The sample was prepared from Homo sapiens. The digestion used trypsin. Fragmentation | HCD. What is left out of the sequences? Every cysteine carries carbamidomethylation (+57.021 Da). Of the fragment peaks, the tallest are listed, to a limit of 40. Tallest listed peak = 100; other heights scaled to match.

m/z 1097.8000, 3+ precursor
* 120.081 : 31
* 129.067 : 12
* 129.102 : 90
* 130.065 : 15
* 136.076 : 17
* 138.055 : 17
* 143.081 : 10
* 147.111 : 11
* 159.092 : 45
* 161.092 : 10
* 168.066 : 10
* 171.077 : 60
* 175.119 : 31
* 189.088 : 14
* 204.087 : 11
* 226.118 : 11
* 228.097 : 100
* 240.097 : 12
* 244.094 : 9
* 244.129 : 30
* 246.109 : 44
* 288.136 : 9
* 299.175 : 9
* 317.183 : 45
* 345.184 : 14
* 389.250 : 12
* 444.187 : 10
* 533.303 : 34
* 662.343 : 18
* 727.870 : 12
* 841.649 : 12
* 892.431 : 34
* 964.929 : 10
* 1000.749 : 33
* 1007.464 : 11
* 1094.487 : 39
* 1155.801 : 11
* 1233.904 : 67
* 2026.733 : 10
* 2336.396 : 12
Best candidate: STGVSFWTQDSDENEQEQQSDTEEGSNKK with an M+1 precursor, 0.85 or none of these, 0.15
Modifications: none
Molecular formula: C133H200N38O60
Theoretical neutral mass: 3289.3767 Da
Explained intensity: 62%
Bonds covered: 9 of 28
Protein match: Protein phosphatase 1 regulatory subunit 12A (PPP1R12A, O14974)
Neutral mass: 3290.378 Da (M+1 peak)
Order not shown by the fragments: S1-T2, V4-Q19, T22-E23, G25-S26, N27-K28
Peak assignments:
* 120.081 : 31 imm. F
* 129.067 : 12 ?
* 129.102 : 90 y1-H2O
* 130.065 : 15 ?
* 136.076 : 17 ?
* 138.055 : 17 ?
* 143.081 : 10 ?
* 147.111 : 11 y1
* 159.092 : 45 imm. W
* 161.092 : 10 a2
* 168.066 : 10 ?
* 171.077 : 60 b2-H2O
* 175.119 : 31 ?
* 189.088 : 14 b2
* 204.087 : 11 ?
* 226.118 : 11 int. GVS-H2O
* 228.097 : 100 b3-H2O
* 240.097 : 12 ?
* 244.094 : 9 int. QD
* 244.129 : 30 int. GVS
* 246.109 : 44 b3
* 288.136 : 9 int. WT
* 299.175 : 9 ?
* 317.183 : 45 ?
* 345.184 : 14 ?
* 389.250 : 12 y3
* 444.187 : 10 ?
* 533.303 : 34 y5
* 662.343 : 18 y6
* 727.870 : 12 ?
* 841.649 : 12 ?
* 892.431 : 34 y8
* 964.929 : 10 ?
* 1000.749 : 33 ?
* 1007.464 : 11 y9
* 1094.487 : 39 y10
* 1155.801 : 11 ?
* 1233.904 : 67 ?
* 2026.733 : 10 ?
* 2336.396 : 12 ?